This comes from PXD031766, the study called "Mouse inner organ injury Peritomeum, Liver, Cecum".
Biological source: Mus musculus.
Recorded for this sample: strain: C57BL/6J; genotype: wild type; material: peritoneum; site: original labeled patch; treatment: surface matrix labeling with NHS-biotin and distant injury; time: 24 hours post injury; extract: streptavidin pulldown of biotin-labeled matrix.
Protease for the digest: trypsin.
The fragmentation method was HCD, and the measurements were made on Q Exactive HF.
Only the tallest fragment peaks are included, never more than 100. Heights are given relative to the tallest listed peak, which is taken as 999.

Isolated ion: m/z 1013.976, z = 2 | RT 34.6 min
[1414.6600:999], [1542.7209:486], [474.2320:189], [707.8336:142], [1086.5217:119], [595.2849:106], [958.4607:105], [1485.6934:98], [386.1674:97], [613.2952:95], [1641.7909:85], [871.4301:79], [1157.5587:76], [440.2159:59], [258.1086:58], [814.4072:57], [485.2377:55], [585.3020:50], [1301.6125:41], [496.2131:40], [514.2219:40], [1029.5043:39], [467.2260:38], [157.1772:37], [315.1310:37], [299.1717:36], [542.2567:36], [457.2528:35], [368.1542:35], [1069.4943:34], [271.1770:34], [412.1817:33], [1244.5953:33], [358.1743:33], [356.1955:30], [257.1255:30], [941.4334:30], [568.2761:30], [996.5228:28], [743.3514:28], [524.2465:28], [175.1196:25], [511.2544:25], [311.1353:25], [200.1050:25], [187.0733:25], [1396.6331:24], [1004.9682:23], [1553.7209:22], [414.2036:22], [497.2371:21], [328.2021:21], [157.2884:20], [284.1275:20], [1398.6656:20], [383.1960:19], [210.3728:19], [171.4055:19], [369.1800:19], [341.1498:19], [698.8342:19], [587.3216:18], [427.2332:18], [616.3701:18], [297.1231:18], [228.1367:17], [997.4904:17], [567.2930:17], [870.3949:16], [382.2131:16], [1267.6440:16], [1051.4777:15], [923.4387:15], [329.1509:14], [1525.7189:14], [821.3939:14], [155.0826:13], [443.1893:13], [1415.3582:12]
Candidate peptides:
#1 GEAGAVGAP[+15.9949]GSAGASGP[+15.9949]GGLP[+15.9949]GER (prob. 75%)
#2 something else (prob. 25%)
Assigned peaks: y1 = 175.1196; b2 = 187.0733; int AGA = 200.1050; int GAV = 228.1367; b3 = 258.1086; b4-H2O = 297.1231; int AGAV = 299.1717; b4 = 315.1310; a5 = 358.1743; b5-H2O = 368.1542; b5 = 386.1674; b6-H2O = 467.2260; y4 = 474.2320; b6 = 485.2377; int P[+15.9949]GGLP[+15.9949]G = 511.2544; b7-H2O = 524.2465; b7 = 542.2567; a8 = 585.3020; y5 = 587.3216; b8-H2O = 595.2849; b8 = 613.2952; y16-H2O^2 = 698.8342; y16^2 = 707.8336; y17^2 = 743.3514; y8 = 814.4072; y19^2 = 821.3939; b11 = 870.3949; y9 = 871.4301; b12 = 941.4334; y10 = 958.4607; prec-H2O^2 = 1004.9682; y11 = 1029.5043; b14-H2O = 1051.4777; b14 = 1069.4943; y12 = 1086.5217; y13 = 1157.5587; y14 = 1244.5953; y15 = 1301.6125; y16 = 1414.6600; y17 = 1485.6934; a20 = 1525.7189; y18 = 1542.7209; b20 = 1553.7209; y19 = 1641.7909